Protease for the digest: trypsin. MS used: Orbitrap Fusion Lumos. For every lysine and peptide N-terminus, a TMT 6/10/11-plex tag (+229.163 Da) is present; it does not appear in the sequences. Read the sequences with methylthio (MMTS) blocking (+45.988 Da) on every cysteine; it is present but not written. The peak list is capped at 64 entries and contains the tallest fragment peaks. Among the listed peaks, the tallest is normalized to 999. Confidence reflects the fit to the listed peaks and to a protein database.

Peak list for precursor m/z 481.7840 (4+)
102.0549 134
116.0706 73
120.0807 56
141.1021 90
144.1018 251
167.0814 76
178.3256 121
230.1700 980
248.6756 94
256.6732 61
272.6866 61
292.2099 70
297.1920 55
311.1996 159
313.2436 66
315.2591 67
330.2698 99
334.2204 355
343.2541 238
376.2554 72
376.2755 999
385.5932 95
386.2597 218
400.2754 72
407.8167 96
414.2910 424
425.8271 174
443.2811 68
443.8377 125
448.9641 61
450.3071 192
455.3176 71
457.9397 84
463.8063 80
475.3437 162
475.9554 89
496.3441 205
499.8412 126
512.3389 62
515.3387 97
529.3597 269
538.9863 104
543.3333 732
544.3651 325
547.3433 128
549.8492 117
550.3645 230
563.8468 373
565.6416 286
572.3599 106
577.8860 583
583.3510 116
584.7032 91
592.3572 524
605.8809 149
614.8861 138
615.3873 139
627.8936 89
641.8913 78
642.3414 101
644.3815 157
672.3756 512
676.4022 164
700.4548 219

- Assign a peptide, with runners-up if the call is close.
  {"LAEEPKGVS[Phospho]VK": "99%"}

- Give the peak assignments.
  102.0549: immonium E | 230.1700: intact tag | 272.6866: y3-H3PO4^2 | 315.2591: a1 | 343.2541: b1 | 376.2755: y1 | 414.2910: b2 | 455.3176: int(PK) | 475.3437: y2 | 512.3389: int(PKG) | 515.3387: a3 | 529.3597: y6-H3PO4^2 | 543.3333: b3 | 544.3651: y3-H3PO4 | 563.8468: b6^2 | 577.8860: y7-H3PO4^2 | 583.3510: b7-H2O^2 | 592.3572: b7^2 | 641.8913: b8^2 | 642.3414: y3 | 644.3815: a4 | 672.3756: b4 | 676.4022: b9-H3PO4^2 | 700.4548: y5-H3PO4

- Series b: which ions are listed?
  b1, b2, b3, b4, b6, b7 and b8.